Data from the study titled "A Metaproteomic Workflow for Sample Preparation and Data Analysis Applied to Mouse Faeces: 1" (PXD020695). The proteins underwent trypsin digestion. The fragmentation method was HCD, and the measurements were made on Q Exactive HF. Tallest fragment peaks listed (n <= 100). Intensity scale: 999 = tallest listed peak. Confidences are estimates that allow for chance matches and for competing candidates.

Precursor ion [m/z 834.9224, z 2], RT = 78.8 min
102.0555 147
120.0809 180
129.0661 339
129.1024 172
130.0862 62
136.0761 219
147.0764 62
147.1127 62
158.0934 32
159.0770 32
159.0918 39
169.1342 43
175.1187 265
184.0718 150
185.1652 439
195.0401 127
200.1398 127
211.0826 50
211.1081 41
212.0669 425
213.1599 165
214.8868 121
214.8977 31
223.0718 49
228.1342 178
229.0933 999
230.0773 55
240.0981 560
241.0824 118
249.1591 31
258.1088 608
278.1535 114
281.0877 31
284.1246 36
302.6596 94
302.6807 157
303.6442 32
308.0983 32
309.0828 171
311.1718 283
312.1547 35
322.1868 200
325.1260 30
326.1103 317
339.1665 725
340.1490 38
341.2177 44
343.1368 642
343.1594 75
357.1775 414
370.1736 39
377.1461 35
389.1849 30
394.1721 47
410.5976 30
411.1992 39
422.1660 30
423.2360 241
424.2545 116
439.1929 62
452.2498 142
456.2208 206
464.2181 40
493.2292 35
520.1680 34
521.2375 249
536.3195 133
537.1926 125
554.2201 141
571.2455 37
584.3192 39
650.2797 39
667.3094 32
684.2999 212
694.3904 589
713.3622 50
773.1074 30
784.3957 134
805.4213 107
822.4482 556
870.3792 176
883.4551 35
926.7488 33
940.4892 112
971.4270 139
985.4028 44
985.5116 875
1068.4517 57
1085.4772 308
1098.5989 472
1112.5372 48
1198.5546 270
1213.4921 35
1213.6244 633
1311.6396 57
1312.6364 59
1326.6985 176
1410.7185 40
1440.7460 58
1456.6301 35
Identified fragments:
F immonium 120.0809
Y immonium 136.0761
y1-17 158.0934
int. GT 159.0770
y1 175.1187
int. NL-28 200.1398
b2-18 211.0826
b2-17 212.0669
int. NL 228.1342
b2 229.0933
y2 322.1868
b3-18 325.1260
b3-17 326.1103
b3 343.1368
int. NLD 343.1594
y3 423.2360
b4-17 439.1929
b4 456.2208
y4 536.3195
b5-17 554.2201
b5 571.2455
b6-17 667.3094
y6 694.3904
y7-17 805.4213
y7 822.4482
y8 985.5116
y9 1098.5989
y10 1213.6244
y11 1326.6985
y12 1440.7460
Likeliest peptide: NNNLDLYQGTITFR (very strong)
PTMs: none
Formula: C73H113N21O24
Monoisotopic mass: 1667.8267 Da
Mass error: +2.1 ppm
Neutral mass: 1667.830 Da
Order taken from the database: G9-T10
Probably co-isolated: EQVILNTWYGGEMK/2 at m/z 834.41, with y1 147.1127, b2 258.1088, y2 278.1535, b3 357.1775, y4 464.2181, y5 521.2375, y6 684.2999, y7 870.3792, y8 971.4270, y9 1085.4772, y10 1198.5546, y11 1311.6396, y12 1410.7185